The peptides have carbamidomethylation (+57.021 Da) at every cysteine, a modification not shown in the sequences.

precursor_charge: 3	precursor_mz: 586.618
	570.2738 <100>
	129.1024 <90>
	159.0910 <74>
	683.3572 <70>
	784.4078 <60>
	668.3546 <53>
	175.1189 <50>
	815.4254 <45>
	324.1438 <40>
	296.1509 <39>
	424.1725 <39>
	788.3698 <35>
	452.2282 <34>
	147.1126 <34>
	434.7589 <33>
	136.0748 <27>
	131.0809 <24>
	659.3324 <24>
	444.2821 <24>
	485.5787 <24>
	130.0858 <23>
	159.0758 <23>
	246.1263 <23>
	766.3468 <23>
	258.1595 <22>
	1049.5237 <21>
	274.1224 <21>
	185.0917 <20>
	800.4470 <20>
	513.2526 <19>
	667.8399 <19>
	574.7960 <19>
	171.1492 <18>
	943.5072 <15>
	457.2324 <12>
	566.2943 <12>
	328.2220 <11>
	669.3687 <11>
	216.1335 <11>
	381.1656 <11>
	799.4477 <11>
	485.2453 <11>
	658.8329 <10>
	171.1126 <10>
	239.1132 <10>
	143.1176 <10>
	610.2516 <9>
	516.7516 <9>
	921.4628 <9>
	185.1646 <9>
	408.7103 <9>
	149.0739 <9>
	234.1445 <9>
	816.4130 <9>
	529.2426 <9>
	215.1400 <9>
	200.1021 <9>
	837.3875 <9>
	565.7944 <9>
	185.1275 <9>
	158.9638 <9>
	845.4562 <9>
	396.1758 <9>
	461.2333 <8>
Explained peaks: 175.12 (y_1 +R), 513.25 (y_4 +HNS), 570.27 (y_5 +G), 683.36 (y_6 +L), 784.41 (y_7 +T), 921.46 (y_8 +H), 461.23 (y_8++), 1049.52 (y_10 +GA), 574.80 (y_11++ +V), 667.84 (y_12++ +W), 424.17 (b_3 +[+43.0058]-GWH), 610.25 (b_4 +W), 766.35 (b_6 +VG), 452.23 (y_8-H2O++), 516.75 (y_10-NH3++), 565.79 (y_11-H2O++), 658.83 (y_12-H2O++), 659.33 (y_12-NH3++), 529.24 (b_9-H2O++), 396.18 (a_3), 143.12 (int. LG-CO), 171.11 (int. LG), 215.14 (int. TL), 239.11 (int. HT), 296.15 (int. WH-CO), 324.14 (int. WH), 159.09 (imm. W), 566.29 (y_11-H2O++ 13C)
Candidate: [+43.0058]-GWHWVGAHTLGHNSR
Probability: 99%
PTMs: carbamylation on the N-terminus
Monoisotopic mass: 1756.8295 Da
Matched intensity: 51%
Source protein: N-acetylmuramoyl-L-alanine amidase (PGLYRP2, Q96PD5)
Protein positions: 462-476
Order not fixed by the main ion series: G1-H3, H12-S14

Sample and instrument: The sample originates from Homo sapiens. Conditions of this sample: material: lung tissue; clinical group: adjacent non-tumor lung; method: label-free LC-MS/MS, Q Exactive, basic reversed-phase fractionation; fraction: bRPLC fraction 12. The digesting enzyme was trypsin. Fragmentation type: HCD.